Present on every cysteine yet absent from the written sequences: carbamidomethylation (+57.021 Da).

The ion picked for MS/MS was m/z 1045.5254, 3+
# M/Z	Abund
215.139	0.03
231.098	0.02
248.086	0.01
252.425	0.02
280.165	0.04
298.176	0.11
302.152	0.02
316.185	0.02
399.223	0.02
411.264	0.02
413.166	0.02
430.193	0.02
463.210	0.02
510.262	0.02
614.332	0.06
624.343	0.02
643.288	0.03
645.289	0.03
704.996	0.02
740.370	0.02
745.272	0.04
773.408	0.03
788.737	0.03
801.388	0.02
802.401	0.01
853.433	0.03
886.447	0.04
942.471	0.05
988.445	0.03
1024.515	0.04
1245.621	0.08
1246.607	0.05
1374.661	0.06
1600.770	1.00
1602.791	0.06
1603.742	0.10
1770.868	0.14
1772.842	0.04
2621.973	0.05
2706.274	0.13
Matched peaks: 614.332 [y4], 1245.621 [y10], 1374.661 [y11], 1600.770 [y13], 1770.868 [y15], 942.471 [y16^2], 2706.274 [y23], 215.139 [b2], 316.185 [b3], 298.176 [b3-H2O], 411.264 [b4-H2O], 231.098 [internal-TE], 413.166 [internal-PEEG], 430.193 [internal-ETQA]
Best candidate: LTTLTETQAEYLGIPEEGPYKADIYRY
Assignment confidence: 0.90
Lower-ranked matches: none
Mods: none | Calculated mass: 3133.5496 Da | Mass error: +1.5 ppm | Matched intensity: 68% | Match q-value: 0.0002 | From protein: Adenosylhomocysteinase (SAH1, P83783) | Location: 424-450 | Precursor neutral mass: 3133.554 Da | Residues whose order the peaks leave open: L1-T2, T5-Y11, G13-I14, P15-E16, G18-D23, I24-Y27

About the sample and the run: The analysed material came from Candida albicans. Sample conditions: strain: T0; genotype: wild type; material: cells; medium: YPD; time: exponential phase (OD 1.0-1.5). Proteins were cut into peptides with trypsin. Instrument: Q Exactive.